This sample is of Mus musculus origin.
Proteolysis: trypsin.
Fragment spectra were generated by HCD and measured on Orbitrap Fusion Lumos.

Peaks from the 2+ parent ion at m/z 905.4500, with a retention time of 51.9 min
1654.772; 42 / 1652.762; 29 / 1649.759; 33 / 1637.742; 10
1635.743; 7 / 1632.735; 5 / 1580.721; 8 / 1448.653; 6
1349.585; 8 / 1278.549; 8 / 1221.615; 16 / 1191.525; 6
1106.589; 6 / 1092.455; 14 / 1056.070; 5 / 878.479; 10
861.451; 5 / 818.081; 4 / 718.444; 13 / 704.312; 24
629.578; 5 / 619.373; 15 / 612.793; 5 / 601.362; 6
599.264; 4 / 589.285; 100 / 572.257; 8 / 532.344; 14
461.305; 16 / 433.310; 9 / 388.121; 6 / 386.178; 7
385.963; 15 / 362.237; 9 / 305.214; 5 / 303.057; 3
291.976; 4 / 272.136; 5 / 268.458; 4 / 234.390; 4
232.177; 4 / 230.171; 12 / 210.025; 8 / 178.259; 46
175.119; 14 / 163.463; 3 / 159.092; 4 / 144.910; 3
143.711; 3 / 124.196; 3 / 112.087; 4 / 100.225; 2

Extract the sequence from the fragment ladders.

Taking the precursor at m/z 905.4500 with its charge of 2+, we get a neutral mass of 1808.885 Da.

The y series is read from the C-terminus and starts from water plus a proton (19.018):
y1 175.119: +156.101 = R
y(n) 589.285: +414.166 = a stretch of undetermined residues
y(n) 704.312: +115.027 = D
y(n) 1092.455: +388.143 = a stretch of undetermined residues
y(n) 1191.525: +99.070 = V
y(n) 1278.549: +87.024 = S
y(n) 1349.585: +71.036 = A
y(n) 1448.653: +99.068 = V
From: last y ion; to: whole peptide (MH+); difference: 361.24 = G with the terminal +304.21

b ladder, read from the N-terminal end, beginning with a proton (1.007):
b1 362.237: +361.230 = G with the terminal +304.21
b2 461.305: +99.068 = V
b3 532.344: +71.039 = A
b4 619.373: +87.029 = S
b5 718.444: +99.071 = V
b6 878.479: +160.035 = C(+57.02)
b8 1106.589: +228.110 = possibly D + L/I, or E + V, or M + P
b9 1221.615: +115.026 = D

So far the sequence reads (tmtpro)-GVASVC(cam)(228.110 Da)D(414.166 Da)R, with masses in place of the unread parts.

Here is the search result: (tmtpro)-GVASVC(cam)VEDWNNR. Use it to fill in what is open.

VE accounts for the 228.110 gap (calc. 228.111).
WNN accounts for the 414.166 gap (calc. 414.165).
Calculated mass 1808.880 Da; observed 1808.885 Da.

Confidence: 0.99
Fragment annotation: 175.119 -> y1 | 589.285 -> y4 | 704.312 -> y5 | 1092.455 -> y8 | 1191.525 -> y9 | 1278.549 -> y10 | 1349.585 -> y11 | 1448.653 -> y12 | 362.237 -> b1 | 461.305 -> b2 | 532.344 -> b3 | 619.373 -> b4 | 718.444 -> b5 | 878.479 -> b6 | 1106.589 -> b8 | 1221.615 -> b9 | 272.136 -> y2-NH3 | 386.178 -> y3-NH3 | 572.257 -> y4-NH3 | 601.362 -> b4-H2O | 433.310 -> a2 | 112.087 -> R-NH3 immonium | 159.092 -> W immonium | 305.214 -> tag ion